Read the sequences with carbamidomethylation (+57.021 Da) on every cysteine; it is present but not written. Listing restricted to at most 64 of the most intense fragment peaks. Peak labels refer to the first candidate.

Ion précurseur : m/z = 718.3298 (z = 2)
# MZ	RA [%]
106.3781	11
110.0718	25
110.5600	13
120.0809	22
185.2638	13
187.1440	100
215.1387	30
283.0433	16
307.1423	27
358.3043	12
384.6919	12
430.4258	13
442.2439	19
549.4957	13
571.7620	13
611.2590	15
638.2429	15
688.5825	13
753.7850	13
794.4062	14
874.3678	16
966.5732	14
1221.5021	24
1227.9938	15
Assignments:
* 307.1423 = y2 +CK
* 638.2429 = y5 +SDE
* 874.3678 = y7 +HV
* 1221.5021 = y10 +FAE
* 611.2590 = y10²⁺
* 215.1387 = b2 +TI
* 187.1440 = a2
* 110.0718 = Imm-H
* 120.0809 = Imm-F
Shortlist:
#1 TIFAEHVSDECK	strong, 90%
PTMs: only the fixed ones; Elemental formula: C61H94N16O22S; Calculated mass: 1434.6449 Da; Precursor error: +0.1 ppm; Share of listed intensity explained: 58%; Bond coverage: 4 of 11; Order not shown by the fragments: T1-I2, F3-E5, H6-V7, S8-E10, C11-K12

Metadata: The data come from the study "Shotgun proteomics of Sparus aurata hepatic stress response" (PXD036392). Sample organism: Sparus aurata. Liver proteins extracted in urea/thiourea/CHAPS, cleaned up, SP3 digestion with Trypsin/LysC; 500 ng peptides on nanoLC (50 cm C18 EASY-Spray) coupled to Q Exactive, positive-mode DDA top-10 HCD, label-free. Enzymatic digestion was performed using trypsin. The peptides were measured on Q Exactive.